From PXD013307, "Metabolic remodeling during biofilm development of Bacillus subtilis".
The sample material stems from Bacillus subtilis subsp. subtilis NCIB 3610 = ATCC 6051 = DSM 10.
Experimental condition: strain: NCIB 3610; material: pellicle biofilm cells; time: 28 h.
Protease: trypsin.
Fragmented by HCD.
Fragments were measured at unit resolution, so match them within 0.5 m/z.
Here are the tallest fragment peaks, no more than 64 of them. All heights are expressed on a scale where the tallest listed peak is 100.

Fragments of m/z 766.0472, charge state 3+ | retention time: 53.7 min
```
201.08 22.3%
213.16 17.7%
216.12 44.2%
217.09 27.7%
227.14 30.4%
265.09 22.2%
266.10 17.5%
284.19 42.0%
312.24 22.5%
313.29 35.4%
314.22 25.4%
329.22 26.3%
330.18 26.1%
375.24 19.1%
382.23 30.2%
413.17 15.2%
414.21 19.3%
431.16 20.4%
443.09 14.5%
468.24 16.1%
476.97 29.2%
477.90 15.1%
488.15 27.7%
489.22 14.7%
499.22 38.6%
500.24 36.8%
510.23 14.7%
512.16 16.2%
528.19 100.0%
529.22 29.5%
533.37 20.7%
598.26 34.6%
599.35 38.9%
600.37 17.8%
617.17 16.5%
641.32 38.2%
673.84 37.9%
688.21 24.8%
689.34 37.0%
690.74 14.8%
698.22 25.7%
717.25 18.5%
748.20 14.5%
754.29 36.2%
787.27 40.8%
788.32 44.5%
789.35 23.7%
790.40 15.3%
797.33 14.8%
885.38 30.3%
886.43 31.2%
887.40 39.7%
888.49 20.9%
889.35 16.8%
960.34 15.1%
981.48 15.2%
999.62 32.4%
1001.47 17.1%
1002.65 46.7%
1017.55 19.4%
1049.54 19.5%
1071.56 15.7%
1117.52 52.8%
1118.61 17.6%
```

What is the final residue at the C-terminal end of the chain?
The residue is lysine (K).

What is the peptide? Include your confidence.
YENGPHVTTPEWMLLPFHK
Chance of being right: 99%

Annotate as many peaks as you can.
216.12: y3²⁺, 265.09: a2, 284.19: y2, 413.17: y3-H2O, 414.21: y3-NH3, 431.16: y3, 510.23: y4-H2O, 528.19: y4, 529.22: y4 M+1, 641.32: y5, 698.22: b6, 754.29: y6, 797.33: b7, 885.38: y7, 1002.65: y17²⁺, 1071.56: y8

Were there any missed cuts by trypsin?
Zero missed sites.

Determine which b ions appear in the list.
b6 and b7.

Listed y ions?
y2, y3, y4, y5, y6, y7, y8 and y17.

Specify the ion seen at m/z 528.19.
m/z 528.19 is assigned as y4, that is, the last 4 residues (PFHK), charge 1+.